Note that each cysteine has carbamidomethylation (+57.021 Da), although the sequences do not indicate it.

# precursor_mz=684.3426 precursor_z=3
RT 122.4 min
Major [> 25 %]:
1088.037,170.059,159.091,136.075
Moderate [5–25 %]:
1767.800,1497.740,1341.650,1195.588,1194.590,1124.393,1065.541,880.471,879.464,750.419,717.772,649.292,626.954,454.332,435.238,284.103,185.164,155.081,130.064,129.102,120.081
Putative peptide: WNGPVGVFEWEAFARGTK [high]
PTMs: none
Calculated mass: 2050.0061 Da
Precursor error: -0.1 ppm
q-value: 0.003
Protein match: Phosphoglycerate kinase 1 (PGK1, P00558)
Cleavage: one end was not made by the enzyme
Matched peaks: 750.419 y7, 879.464 y8, 1065.541 y9, 1194.590 y10, 1341.650 y11, 1497.740 y13, 129.102 y1-H2O, 284.103 b2-NH3, 155.081 int(GP), 120.081 imm F, 159.091 imm W, 1195.588 y10 isotope

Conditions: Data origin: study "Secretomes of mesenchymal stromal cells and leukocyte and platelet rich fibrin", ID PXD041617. The sample was sourced from Homo sapiens. Experimental condition: material: L-PRF conditioned medium; extract: conditioned medium, 3 kDa ultrafiltration. Protease: trypsin. Spectra were recorded on LTQ Orbitrap Elite using HCD fragmentation.